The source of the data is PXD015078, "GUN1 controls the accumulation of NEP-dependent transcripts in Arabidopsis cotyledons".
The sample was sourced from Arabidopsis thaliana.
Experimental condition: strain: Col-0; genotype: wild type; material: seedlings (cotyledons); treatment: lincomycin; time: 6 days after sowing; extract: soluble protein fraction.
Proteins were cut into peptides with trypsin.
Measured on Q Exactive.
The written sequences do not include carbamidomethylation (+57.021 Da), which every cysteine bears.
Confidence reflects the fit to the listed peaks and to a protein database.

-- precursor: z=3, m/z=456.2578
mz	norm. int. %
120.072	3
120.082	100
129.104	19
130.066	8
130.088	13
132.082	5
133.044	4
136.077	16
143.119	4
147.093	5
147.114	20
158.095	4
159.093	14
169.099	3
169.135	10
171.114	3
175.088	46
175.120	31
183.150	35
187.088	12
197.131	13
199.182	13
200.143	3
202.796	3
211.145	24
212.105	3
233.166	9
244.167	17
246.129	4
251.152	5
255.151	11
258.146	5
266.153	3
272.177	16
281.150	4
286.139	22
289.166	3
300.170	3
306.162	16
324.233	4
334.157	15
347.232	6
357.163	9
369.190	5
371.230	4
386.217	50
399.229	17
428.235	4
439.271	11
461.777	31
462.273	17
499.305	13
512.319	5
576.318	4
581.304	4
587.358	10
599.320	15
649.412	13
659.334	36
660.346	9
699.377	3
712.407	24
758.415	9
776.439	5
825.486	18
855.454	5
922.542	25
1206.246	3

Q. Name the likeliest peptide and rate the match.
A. DGLILPVCIPNR
Estimated confidence: 99%

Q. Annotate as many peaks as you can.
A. 386.217 -> y3; 659.334 -> y5; 175.120 -> y1; 286.139 -> b3; 399.229 -> b4; 499.305 -> y4; 758.415 -> y6; 357.163 -> internal-PVC; 855.454 -> y7; 258.146 -> a3; 369.190 -> y3-17; 512.319 -> b5; 324.233 -> internal-ILP; 133.044 -> C(cam) immonium; 428.235 -> y7^2; 158.095 -> y1-17; 371.230 -> a4; 289.166 -> y2